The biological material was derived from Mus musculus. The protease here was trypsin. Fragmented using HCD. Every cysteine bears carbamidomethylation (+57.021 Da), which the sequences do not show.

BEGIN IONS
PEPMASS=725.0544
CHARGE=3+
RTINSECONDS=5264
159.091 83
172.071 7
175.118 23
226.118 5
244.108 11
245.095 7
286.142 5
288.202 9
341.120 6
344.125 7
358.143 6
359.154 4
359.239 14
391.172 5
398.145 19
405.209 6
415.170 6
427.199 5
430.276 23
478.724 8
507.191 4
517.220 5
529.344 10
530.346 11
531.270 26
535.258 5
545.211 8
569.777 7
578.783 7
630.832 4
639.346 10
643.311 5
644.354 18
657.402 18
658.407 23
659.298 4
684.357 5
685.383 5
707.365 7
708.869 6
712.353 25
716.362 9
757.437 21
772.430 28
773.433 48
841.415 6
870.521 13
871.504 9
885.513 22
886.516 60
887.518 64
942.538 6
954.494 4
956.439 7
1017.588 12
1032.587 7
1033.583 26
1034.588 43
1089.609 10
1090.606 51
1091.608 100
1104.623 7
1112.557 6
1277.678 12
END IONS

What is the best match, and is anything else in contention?
RPACGGLPM[Oxidation]ISFLILPMQR
How sure: high, 99%

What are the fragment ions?
ion	m/z
y1	175.118
y4	531.270
y5	644.354
y6	757.437
y7	870.521
y8	1017.588
y9	1104.623
b7	712.353
b8++	405.209
b9	956.439
b9++	478.724
b11++	578.783
b11-H2O++	569.777
b12-H2O++	643.311
a7	684.357
Likely also present: GNWGFLDQVAALR [z=2] - b2 172.071, y2 288.202, y3 359.239, b4 415.170, y4 430.276, y5 529.344, y6 657.402, y7 772.430, y8 885.513, y9 1032.587, y10 1089.609